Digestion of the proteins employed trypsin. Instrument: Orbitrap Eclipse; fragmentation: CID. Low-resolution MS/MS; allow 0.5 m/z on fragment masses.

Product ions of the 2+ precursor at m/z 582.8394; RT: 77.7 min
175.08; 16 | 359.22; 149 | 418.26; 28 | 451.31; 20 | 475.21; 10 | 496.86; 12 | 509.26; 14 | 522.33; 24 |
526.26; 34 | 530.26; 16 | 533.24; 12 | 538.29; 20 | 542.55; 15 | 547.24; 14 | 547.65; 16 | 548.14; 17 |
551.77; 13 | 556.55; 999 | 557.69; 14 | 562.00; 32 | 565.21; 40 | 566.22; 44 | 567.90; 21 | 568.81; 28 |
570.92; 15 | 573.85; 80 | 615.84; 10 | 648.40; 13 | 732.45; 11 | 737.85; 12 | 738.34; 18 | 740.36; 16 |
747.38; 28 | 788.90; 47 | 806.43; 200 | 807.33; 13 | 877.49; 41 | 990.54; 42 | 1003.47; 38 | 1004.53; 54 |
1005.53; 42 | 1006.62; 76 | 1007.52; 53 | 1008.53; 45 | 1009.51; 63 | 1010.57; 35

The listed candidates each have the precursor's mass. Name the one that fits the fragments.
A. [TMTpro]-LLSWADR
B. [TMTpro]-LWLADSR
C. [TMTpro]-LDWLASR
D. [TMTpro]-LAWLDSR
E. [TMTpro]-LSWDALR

The answer is [TMTpro]-LSWDALR, option E. Matches (b and y ions) = 5 for A, 5 for B, 5 for C, 5 for D and 7 for E.

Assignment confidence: very likely
Labelled peaks:
m/z 175.08: y(1)
m/z 359.22: y(3)
m/z 418.26: b(1)
m/z 573.85: prec-H2O^2
m/z 747.38: y(6)
m/z 806.43: b(4)
m/z 807.33: b(4)+i
m/z 877.49: b(5)
m/z 990.54: b(6)